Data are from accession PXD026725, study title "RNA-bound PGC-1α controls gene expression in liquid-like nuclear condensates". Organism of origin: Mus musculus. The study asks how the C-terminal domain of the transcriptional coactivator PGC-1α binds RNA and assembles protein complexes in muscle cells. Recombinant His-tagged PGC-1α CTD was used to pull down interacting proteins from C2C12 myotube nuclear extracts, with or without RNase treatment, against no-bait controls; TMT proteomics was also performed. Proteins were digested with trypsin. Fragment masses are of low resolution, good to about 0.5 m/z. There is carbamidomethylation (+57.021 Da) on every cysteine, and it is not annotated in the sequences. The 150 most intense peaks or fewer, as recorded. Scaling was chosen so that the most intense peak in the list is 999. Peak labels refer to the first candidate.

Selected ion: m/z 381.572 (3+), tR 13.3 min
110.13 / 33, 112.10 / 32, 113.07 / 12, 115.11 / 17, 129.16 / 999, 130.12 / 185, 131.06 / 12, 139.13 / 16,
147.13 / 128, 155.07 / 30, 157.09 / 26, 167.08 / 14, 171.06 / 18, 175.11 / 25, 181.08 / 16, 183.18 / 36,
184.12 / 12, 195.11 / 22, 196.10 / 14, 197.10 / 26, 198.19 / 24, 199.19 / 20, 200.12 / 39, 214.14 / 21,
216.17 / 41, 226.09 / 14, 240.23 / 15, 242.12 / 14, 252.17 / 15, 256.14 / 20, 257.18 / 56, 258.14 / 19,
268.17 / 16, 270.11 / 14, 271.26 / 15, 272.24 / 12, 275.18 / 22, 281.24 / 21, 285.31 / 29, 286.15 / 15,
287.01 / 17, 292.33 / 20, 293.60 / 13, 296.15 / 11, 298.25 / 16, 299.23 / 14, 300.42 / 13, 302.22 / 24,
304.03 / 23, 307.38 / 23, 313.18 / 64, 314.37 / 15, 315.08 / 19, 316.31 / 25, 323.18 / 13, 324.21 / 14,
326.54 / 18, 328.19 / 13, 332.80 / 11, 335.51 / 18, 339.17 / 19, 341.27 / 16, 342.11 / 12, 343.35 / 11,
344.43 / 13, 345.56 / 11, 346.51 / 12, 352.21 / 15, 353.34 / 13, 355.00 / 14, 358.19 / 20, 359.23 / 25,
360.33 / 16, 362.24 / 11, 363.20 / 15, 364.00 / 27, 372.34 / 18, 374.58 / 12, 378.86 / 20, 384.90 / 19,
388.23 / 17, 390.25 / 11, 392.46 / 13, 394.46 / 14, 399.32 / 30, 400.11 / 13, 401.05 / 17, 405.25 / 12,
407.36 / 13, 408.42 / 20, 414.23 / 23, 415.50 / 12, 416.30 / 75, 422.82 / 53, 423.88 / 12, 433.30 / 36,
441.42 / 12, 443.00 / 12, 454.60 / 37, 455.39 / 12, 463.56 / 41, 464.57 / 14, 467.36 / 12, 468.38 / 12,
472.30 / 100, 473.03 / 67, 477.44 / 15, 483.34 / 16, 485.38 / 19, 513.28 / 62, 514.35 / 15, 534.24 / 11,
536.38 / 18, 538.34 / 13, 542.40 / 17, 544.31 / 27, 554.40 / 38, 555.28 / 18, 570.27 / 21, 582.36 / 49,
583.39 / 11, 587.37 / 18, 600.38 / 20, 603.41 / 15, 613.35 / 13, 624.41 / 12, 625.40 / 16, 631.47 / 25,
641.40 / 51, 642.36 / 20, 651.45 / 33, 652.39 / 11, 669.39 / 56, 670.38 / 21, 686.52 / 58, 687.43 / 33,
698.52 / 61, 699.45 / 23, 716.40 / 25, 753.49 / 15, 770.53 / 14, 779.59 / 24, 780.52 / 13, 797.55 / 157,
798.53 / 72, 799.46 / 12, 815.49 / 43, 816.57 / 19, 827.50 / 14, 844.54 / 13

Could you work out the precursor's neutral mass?
1141.694 Da, calculated as (m/z − 1.00728) × 3.

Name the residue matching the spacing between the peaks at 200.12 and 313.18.
They sit 113.06 apart, and that matches leucine or isoleucine (L/I) (residue mass 113.08).

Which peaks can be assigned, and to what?
147.13 y(1) | 275.18 y(2) | 359.23 y(6)++ | 472.30 y(8)++ | 200.12 b(2) | 313.18 b(3) | 554.40 b(5) | 641.40 b(6) | 129.16 y(1)-H2O | 257.18 y(2)-H2O | 414.23 y(3)-NH3 | 555.28 b(5) isotope | 642.36 b(6) isotope

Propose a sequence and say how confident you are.
* KALIQSARQK - 99%

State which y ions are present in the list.
y1, y2, y6 and y8.

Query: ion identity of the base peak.
m/z 129.16 is y(1)-H2O: the last residue (K), charge 1+ after loss of water.

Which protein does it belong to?
Zinc finger protein 667 (Znf667, Q2TL60), residues 312 to 321 (other genes whose proteins hold it: 1).